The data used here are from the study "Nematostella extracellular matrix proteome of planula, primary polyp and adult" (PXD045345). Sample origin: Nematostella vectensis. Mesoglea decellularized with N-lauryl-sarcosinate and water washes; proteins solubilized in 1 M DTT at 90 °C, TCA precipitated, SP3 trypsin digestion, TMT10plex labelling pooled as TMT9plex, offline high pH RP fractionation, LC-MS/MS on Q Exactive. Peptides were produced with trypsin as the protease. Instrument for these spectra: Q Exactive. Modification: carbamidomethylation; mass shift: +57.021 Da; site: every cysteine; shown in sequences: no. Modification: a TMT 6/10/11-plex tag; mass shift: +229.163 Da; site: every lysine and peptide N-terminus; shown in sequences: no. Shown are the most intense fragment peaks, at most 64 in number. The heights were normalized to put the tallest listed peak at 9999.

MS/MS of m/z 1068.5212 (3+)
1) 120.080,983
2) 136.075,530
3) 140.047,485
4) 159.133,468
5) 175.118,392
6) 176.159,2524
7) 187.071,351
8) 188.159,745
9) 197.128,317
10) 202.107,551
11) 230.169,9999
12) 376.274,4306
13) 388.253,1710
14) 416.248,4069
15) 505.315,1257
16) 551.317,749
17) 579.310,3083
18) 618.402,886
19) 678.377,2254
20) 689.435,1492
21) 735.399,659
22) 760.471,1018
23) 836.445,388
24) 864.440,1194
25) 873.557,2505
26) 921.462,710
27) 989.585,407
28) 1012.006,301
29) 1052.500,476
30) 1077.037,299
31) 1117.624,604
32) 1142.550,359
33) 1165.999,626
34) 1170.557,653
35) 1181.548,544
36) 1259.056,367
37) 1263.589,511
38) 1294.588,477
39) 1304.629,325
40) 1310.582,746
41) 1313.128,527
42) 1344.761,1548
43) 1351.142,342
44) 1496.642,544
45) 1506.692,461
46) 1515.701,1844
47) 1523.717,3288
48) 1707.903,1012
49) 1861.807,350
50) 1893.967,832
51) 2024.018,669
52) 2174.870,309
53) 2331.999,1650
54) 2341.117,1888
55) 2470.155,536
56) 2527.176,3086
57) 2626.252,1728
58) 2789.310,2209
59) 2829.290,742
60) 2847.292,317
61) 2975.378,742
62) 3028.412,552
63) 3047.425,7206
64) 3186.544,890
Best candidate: WYVGEGMEEGEFSEAREDLAALEK
Assignment confidence: secure, 99%
Modified residues: only the fixed ones
Calculated monoisotopic mass: 3202.5534 Da
Share of listed intensity explained: 56%
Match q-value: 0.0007
Neutral mass: 3202.542 Da
Specificity: one end was not made by the enzyme
Peaks accounted for: tag ion = 230.169; y1 = 376.274; b1 = 416.248; b2 = 579.310; y6 = 873.557; b3 = 678.377; a1 = 388.253; y10 = 1344.761; y4 = 689.435; y2 = 505.315; b5 = 864.440; y5 = 760.471; y13 = 1707.903; imm F = 120.080; y3 = 618.402; y15 = 1893.967; a2 = 551.317; b9 = 1310.582; b6 = 921.462; b4 = 735.399; y19++ = 1170.557; b18++ = 1165.999; y8 = 1117.624; b11 = 1496.642; b8 = 1181.548; imm Y = 136.075; y22++ = 1313.128; y21++ = 1263.589; b7 = 1052.500; a5 = 836.445; int. GE = 187.071; y16++ = 1012.006